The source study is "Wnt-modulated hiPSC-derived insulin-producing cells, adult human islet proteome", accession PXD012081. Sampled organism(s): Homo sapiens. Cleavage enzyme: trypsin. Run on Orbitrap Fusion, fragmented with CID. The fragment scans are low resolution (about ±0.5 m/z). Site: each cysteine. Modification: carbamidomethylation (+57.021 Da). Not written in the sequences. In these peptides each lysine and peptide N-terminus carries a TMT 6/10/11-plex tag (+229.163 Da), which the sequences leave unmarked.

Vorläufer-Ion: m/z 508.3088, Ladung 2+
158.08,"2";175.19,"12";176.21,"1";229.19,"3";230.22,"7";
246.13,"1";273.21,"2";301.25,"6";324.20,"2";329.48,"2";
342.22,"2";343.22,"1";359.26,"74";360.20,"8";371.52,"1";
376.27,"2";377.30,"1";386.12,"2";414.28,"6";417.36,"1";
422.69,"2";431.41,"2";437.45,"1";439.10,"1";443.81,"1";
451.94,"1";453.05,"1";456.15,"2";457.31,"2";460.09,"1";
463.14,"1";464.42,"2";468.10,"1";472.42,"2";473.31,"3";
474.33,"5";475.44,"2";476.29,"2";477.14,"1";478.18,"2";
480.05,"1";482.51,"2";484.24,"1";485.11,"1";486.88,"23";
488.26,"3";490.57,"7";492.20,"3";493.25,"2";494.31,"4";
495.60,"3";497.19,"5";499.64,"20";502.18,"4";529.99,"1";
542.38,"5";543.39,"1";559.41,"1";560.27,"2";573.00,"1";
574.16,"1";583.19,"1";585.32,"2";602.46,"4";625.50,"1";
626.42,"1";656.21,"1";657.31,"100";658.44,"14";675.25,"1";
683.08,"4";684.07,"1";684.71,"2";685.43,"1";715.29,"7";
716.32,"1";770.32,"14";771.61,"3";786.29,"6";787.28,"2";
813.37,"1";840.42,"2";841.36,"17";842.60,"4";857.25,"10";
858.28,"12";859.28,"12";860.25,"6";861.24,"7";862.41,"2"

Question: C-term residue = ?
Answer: Arginine, symbol R.

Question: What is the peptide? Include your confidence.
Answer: ALQDLAR
How sure: 0.99

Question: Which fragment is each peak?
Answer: 158.08: y1-NH3, 175.19: y1, 273.21: a1, 301.25: b1, 342.22: y3-NH3, 359.26: y3, 360.20: y3 M+1, 414.28: b2, 474.33: y4, 475.44: y4 M+1, 499.64: precursor-H2O++, 542.38: b3, 543.39: b3 M+1, 585.32: y5-NH3, 602.46: y5, 657.31: b4, 658.44: b4 M+1, 715.29: y6, 716.32: y6 M+1, 770.32: b5, 841.36: b6

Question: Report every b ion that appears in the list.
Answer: b1, b2, b3, b4, b5 and b6.

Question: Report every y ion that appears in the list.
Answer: y1, y3, y4, y5 and y6.

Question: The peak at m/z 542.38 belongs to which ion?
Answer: m/z 542.38 = b3; the first 3 residues (ALQ), charge 1+.

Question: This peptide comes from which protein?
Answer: Uncharacterized protein KIAA2013 (KIAA2013, Q8IYS2), residues 310 to 316.